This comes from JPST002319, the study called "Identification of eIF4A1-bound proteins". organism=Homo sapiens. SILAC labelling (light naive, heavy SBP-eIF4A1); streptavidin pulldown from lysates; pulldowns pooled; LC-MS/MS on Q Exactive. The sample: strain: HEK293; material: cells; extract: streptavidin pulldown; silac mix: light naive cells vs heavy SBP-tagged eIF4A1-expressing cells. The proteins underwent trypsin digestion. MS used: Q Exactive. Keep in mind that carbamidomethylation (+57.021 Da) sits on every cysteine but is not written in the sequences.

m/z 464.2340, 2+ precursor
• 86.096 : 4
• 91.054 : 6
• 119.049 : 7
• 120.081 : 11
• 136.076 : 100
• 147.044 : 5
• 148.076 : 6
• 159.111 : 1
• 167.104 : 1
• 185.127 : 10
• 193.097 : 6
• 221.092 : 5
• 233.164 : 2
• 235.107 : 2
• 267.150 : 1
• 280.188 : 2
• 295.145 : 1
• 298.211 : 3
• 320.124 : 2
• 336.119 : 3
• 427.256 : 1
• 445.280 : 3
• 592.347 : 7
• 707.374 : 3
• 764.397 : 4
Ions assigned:
86.096 imm(L/I)
120.081 imm(F)
136.076 imm(Y)
185.127 y1
193.097 a2
221.092 b2
267.150 int(FF-CO)
295.145 int(FF)
298.211 y2
320.124 int(GDF)
336.119 b3
445.280 y3
592.347 y4
707.374 y5
764.397 y6
Possible identities:
1. YGDFFIR[Label:13C(6)15N(4)] - very strong, 99%
Elemental formula: C39[13C]6H60N6[15N]4O11 | Calculated mass: 926.4526 Da | Bonds covered: 6 of 6 | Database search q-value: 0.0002 | Protein: Eukaryotic translation initiation factor 3 subunit L (EIF3L, Q9Y262) | Position in protein: 539-545 | Protein's organism: Homo sapiens